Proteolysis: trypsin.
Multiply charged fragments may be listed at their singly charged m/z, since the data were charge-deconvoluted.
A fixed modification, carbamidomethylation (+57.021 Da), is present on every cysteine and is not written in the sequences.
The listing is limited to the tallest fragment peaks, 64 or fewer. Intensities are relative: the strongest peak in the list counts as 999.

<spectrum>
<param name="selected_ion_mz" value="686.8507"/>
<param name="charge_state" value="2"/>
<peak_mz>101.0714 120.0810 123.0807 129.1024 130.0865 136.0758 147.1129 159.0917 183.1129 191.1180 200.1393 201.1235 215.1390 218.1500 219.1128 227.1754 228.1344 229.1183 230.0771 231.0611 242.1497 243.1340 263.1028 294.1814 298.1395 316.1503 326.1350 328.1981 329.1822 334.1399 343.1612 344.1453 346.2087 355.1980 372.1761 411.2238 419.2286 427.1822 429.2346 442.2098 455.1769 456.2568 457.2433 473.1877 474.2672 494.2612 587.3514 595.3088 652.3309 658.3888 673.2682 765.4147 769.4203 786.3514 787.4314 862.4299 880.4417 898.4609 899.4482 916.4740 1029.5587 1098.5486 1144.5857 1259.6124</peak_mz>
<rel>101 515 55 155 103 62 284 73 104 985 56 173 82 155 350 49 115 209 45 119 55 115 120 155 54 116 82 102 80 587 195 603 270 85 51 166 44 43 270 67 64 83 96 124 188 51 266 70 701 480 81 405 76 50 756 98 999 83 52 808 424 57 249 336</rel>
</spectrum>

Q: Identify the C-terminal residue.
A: It is lysine (K).

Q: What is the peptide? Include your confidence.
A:
1. LN[+0.9840]DLEEALQQAK [high]

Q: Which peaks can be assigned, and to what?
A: 101.0714 = imm. Q, 129.1024 = y1-H2O, 130.0865 = y1-NH3, 147.1129 = y1, 200.1393 = y2-H2O, 201.1235 = a2, 215.1390 = int LE-CO, 218.1500 = y2, 229.1183 = b2, 231.0611 = int N[+0.9840]D, 242.1497 = int LQ, 243.1340 = int LE, 316.1503 = a3, 326.1350 = b3-H2O, 328.1981 = y3-H2O, 329.1822 = y3-NH3, 344.1453 = b3, 346.2087 = y3, 372.1761 = int LEE, 456.2568 = y4-H2O, 457.2433 = y4-NH3, 473.1877 = int N[+0.9840]DLE, 474.2672 = y4, 587.3514 = y5, 658.3888 = y6, 769.4203 = y7-H2O, 786.3514 = b7, 787.4314 = y7, 898.4609 = y8-H2O, 916.4740 = y8, 1029.5587 = y9, 1144.5857 = y10, 1259.6124 = y11

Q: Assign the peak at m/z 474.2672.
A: Ion: y4. m/z: 474.2672. Corresponds to the last 4 residues (QQAK), charge 1+.

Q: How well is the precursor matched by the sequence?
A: The computed m/z is 686.8514; the error is therefore -1.0 ppm.

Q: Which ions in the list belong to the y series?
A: y1, y2, y3, y4, y5, y6, y7, y8, y9, y10 and y11.

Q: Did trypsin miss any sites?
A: It has none.